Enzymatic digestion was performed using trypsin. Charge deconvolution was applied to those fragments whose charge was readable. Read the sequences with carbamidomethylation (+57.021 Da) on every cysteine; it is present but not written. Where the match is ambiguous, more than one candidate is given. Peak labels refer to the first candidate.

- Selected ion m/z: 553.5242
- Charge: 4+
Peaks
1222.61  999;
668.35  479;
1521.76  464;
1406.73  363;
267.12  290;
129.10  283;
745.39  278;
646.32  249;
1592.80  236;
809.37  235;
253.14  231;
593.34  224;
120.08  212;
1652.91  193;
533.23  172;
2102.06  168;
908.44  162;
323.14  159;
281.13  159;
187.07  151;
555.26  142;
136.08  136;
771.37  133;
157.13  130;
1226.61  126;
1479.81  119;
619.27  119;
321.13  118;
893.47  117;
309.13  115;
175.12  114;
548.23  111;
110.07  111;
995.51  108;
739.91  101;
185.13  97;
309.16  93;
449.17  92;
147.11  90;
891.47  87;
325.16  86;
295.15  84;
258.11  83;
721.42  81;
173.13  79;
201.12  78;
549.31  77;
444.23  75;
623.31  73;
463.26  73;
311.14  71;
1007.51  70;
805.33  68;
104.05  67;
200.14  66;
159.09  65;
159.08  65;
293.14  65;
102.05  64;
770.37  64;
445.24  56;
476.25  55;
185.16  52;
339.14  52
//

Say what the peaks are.
1222.61 y10 | 668.35 y11++ | 1521.76 y13 | 1406.73 y12 | 1592.80 y14 | 593.34 y5 | 136.08 imm. Y | 619.27 b6 | 175.12 y1 | 548.23 b5 | 449.17 b4 | 258.11 AAD internal | 721.42 y6 | 805.33 b8 | 104.05 imm. M | 159.09 imm. W | 102.05 imm. E

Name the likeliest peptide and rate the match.
M[+15.9949]ATEVAADALGEEWKGYVVR (prob. 99%)